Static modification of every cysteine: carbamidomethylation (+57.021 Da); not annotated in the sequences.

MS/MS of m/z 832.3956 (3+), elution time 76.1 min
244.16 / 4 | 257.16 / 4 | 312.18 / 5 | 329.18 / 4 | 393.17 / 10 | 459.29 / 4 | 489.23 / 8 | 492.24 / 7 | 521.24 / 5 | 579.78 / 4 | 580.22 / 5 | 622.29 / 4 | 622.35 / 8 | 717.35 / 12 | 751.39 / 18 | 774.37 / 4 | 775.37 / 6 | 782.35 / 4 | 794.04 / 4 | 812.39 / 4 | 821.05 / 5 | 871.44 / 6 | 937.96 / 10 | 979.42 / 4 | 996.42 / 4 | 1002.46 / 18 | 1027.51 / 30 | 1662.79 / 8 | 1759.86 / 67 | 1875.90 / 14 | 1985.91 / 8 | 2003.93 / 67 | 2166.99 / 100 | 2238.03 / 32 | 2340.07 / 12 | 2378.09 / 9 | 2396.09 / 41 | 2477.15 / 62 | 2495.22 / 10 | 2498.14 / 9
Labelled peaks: y2 = 244.16, b4 = 329.18, internal GTAY = 393.17, y4 = 459.29, b5 = 492.24, y9++ = 579.78, y5 = 622.35, y6 = 751.39, y14-H2O++ = 871.44, y15++ = 937.96, b9 = 996.42, y16++ = 1002.46, y8 = 1027.51, y13 = 1662.79, y14 = 1759.86, y16-H2O = 1985.91, y16 = 2003.93, y17 = 2166.99, y18 = 2238.03, y20-H2O = 2378.09, y20 = 2396.09
Match: VGTAYEDPYLDLMFEEYSKPK
Confidence: 99%
Modifications: none
Elemental formula: C115H167N23O37S
Monoisotopic mass: 2494.1614 Da
Intensity explained: 72%
Bond coverage: 14 of 20
Protein: Putative acetyltransferase (SAMN05444388_102638, A0A1M5JQE5)
Position in protein: 33-53
Species: Flavobacterium johnsoniae
Measured neutral mass: 2494.165 Da
Stretches of unproven order: G2-T3, L10-L12, F14-E15, S18-K19, P20-K21

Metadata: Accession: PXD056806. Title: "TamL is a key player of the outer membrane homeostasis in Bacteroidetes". Taxon: Flavobacterium johnsoniae. Recorded for this sample: medium: CYE medium. The digestion used trypsin. Instrument of acquisition: timsTOF Pro.